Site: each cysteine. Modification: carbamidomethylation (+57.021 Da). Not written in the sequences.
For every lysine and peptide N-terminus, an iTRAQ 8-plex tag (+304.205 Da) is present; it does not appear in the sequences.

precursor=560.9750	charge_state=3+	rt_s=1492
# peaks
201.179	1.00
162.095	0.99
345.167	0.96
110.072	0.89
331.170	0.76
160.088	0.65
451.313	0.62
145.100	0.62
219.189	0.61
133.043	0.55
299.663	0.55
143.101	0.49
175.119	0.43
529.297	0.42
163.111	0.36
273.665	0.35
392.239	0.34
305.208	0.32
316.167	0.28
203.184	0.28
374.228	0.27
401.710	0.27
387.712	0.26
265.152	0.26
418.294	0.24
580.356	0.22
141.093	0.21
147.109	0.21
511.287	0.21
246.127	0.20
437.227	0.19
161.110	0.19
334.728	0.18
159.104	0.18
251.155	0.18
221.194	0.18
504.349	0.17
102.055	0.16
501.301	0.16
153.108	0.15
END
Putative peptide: SHCIAEVEK, 99%
Modifications: only the fixed ones
Molecular formula: C58[13C]14H121N19[15N]2O22S
Theoretical neutral mass: 1679.9126 Da
Precursor mass error: -5.6 ppm
Bonds covered: 7 of 8
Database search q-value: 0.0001
Source protein: Albumin (ALB, P02769)
Protein positions: 310-318
Organism: Bos taurus
Neutral mass: 1679.903 Da
Interpreted peaks: b3²⁺ = 345.167 | H immonium = 110.072 | y1 = 451.313 | C(cam) immonium = 133.043 | b2 = 529.297 | b1 = 392.239 | intact tag = 305.208 | b4²⁺ = 401.710 | b2²⁺ = 265.152 | y2 = 580.356 | b2-H2O = 511.287 | b5²⁺ = 437.227 | E immonium = 102.055 | a2 = 501.301

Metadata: The biological source of the sample is Homo sapiens. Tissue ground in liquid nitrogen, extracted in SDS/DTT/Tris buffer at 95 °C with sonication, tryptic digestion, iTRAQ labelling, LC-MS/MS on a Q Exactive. Experimental condition: material: uterosacral ligament connective tissue. The proteins underwent trypsin digestion. Spectra from Q Exactive.